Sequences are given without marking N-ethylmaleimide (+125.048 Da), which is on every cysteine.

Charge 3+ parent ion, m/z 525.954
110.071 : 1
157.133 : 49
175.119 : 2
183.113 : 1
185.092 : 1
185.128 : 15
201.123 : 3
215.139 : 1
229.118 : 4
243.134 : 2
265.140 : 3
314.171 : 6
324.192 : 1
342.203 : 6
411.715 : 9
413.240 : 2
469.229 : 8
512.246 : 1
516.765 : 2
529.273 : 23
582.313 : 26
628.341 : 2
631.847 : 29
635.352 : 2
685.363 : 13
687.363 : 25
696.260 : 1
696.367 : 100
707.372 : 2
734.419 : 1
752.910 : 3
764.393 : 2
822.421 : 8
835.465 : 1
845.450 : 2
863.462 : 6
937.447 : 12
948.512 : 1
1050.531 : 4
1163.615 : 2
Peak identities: 175.119 -> y1 +R | 529.273 -> y4 +PQE | 265.140 -> y4 2+ | 628.341 -> y5 +V | 685.363 -> y6 +G | 822.421 -> y7 +H | 411.715 -> y7 2+ | 937.447 -> y8 +D | 469.229 -> y8 2+ | 1050.531 -> y9 +I | 1163.615 -> y10 +L | 582.313 -> y10 2+ | 631.847 -> y11 2+ +V | 696.367 -> y12 2+ +E | 752.910 -> y13 2+ +I | 185.128 -> b2 +AI | 314.171 -> b3 +E | 413.240 -> b4 +V | 948.512 -> b9 | 512.246 -> y4-NH3 | 516.765 -> y9-H2O 2+ | 687.363 -> y12-H2O 2+ | 157.133 -> a2 | 201.123 -> int. EV-CO | 215.139 -> int. IE-CO | 229.118 -> int. EV | 243.134 -> int. IE | 324.192 -> int. IEV-H2O | 342.203 -> int. IEV | 110.071 -> imm H
Peptide call: AIEVLIDHGVPQER
P(correct): 99%
Modifications: none
Molecular formula: C69H114N20O22
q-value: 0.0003
Order not shown by the fragments: P11-E13

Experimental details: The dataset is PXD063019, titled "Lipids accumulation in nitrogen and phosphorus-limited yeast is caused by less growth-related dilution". Species in the dataset: Yarrowia lipolytica and Rhodotorula toruloides. Conditions of this sample: strain: IFO0880; material: cells; method: label-free data-dependent acquisition, Orbitrap Fusion Lumos. The sample was digested using trypsin. How were the ions fragmented? By HCD.